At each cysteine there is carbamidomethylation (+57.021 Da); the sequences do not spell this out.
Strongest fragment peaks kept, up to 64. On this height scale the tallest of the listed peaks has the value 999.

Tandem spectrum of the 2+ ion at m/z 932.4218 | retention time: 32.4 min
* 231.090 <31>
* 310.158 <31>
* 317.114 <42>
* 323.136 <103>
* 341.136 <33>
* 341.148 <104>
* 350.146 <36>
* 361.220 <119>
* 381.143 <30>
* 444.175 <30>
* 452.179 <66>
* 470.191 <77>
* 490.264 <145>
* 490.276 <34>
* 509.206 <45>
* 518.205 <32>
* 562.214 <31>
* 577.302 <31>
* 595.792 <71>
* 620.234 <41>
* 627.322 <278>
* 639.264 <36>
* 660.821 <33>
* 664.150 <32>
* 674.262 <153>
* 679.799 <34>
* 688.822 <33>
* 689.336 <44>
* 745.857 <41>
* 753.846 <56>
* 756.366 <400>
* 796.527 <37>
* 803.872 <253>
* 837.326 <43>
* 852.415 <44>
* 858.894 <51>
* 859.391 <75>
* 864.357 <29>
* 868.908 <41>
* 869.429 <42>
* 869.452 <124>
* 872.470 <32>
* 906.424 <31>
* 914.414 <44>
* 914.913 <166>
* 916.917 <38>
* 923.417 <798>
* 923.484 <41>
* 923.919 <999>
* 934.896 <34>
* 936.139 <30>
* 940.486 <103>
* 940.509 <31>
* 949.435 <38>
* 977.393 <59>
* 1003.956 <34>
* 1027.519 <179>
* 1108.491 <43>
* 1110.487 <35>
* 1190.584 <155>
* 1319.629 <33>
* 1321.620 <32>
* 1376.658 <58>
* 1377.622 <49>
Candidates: {"EQTEGEYSALEHESVR": "99%"}
Mods: none | Monoisotopic mass: 1862.8282 Da | Backbone bonds with an ion: 11 of 15 | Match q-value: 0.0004
Annotated peaks: 361.220 = y3, 490.264 = y4, 627.322 = y5, 756.366 = y6, 869.452 = y7, 940.486 = y8, 1027.519 = y9, 1190.584 = y10, 595.792 = y10²⁺, 1319.629 = y11, 1376.658 = y12, 688.822 = y12²⁺, 803.872 = y14²⁺, 674.262 = b6, 837.326 = b7, 1108.491 = b10, 852.415 = y7-NH3, 858.894 = y15-H2O²⁺, 859.391 = y15-NH3²⁺, 341.148 = b3-H2O, 470.191 = b4-H2O, 977.393 = b9-H2O, 923.417 = precursor-H2O²⁺, 923.919 = precursor-NH3²⁺

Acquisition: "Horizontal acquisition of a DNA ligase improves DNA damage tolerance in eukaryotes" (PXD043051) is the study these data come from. Species of origin: Adineta vaga. Sample details: material: whole animal soluble protein extract. Proteolytic enzyme: trypsin. Acquisition instrument: timsTOF Pro.